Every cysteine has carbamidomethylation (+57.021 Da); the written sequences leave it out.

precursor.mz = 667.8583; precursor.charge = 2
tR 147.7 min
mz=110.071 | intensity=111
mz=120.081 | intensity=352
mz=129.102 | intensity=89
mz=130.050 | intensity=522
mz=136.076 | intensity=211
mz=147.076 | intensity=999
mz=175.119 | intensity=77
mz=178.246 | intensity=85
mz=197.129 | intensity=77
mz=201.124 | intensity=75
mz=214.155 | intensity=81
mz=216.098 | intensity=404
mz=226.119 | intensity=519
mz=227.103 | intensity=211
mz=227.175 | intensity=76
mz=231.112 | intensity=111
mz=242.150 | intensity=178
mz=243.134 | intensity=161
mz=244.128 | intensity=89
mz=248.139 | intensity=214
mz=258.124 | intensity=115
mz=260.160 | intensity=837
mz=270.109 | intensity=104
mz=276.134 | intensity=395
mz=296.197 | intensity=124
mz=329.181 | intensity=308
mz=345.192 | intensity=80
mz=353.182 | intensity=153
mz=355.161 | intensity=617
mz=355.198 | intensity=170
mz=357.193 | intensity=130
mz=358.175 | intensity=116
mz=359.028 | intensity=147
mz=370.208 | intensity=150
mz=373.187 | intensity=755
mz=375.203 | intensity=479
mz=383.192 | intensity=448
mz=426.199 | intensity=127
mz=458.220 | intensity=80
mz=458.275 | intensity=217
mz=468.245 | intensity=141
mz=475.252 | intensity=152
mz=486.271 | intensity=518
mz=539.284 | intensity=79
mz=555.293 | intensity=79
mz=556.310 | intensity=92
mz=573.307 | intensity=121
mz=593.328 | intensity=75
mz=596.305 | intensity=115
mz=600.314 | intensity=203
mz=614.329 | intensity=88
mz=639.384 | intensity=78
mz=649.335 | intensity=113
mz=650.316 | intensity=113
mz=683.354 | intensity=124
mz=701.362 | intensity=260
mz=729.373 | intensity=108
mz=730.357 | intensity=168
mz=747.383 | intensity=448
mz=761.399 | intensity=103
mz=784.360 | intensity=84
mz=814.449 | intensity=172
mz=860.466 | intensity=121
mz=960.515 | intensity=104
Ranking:
- QFVPQFISQLQ (very high, 99%)
Monoisotopic mass: 1333.7030 Da | Precursor error: -0.7 ppm | Source protein: Collagen alpha-2(VI) chain (COL6A2, P12110) | Organism: Homo sapiens | Observed mass: 1333.702 Da
Matched peaks: 147.076 is y1, 260.160 is y2, 475.252 is y4, 960.515 is y8, 276.134 is b2, 375.203 is b3, 600.314 is b5, 747.383 is b6, 860.466 is b7, 130.050 is y1-NH3, 242.150 is y2-H2O, 243.134 is y2-NH3, 370.208 is y3-H2O, 458.220 is y4-NH3, 258.124 is b2-H2O, 357.193 is b3-H2O, 358.175 is b3-NH3, 729.373 is b6-H2O, 730.357 is b6-NH3, 248.139 is a2, 197.129 is int(VP), 201.124 is int(IS), 216.098 is int(SQ), 226.119 is int(PQ), 329.181 is int(ISQ), 373.187 is int(PQF), 486.271 is int(PQFI), 573.307 is int(PQFIS), 701.362 is int(PQFISQ), 120.081 is imm F

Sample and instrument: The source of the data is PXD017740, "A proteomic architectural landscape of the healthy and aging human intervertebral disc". Material from Homo sapiens was analysed. The sample was digested using trypsin. The instrument was Orbitrap Fusion Lumos, and the fragmentation method was HCD.